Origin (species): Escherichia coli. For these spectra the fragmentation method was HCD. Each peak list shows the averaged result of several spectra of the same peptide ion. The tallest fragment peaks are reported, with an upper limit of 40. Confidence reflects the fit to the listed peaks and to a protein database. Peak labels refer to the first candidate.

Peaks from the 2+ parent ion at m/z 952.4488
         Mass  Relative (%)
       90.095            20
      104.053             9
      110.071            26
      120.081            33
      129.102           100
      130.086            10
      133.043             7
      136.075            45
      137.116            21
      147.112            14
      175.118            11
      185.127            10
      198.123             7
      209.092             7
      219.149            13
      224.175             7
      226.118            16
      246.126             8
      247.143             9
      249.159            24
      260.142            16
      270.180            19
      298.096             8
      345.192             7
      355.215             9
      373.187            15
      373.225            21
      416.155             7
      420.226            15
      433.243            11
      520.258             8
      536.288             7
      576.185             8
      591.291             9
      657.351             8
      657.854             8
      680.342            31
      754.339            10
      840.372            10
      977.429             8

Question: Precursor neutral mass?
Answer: From (m/z − 1.00728) × 2 we get 1902.883 Da.

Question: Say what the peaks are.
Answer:
- 147.112: y1 +K
- 420.226: y3 +C(cam)L
- 680.342: y5 +PY
- 840.372: y6 +C(cam)
- 977.429: y7 +H
- 260.142: b2 +MK
- 373.225: b3 +L
- 536.288: b4 +Y
- 129.102: y1-H2O
- 130.086: y1-NH3
- 355.215: b3-H2O
- 416.155: internal-YDH
- 576.185: internal-YDHC(cam)
- 104.053: imm(M)
- 110.071: imm(H)
- 133.043: imm(C(cam))
- 136.075: imm(Y)

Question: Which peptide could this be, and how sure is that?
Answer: {"MKLYIYDHC(cam)PYC(cam)LK": "near certain"}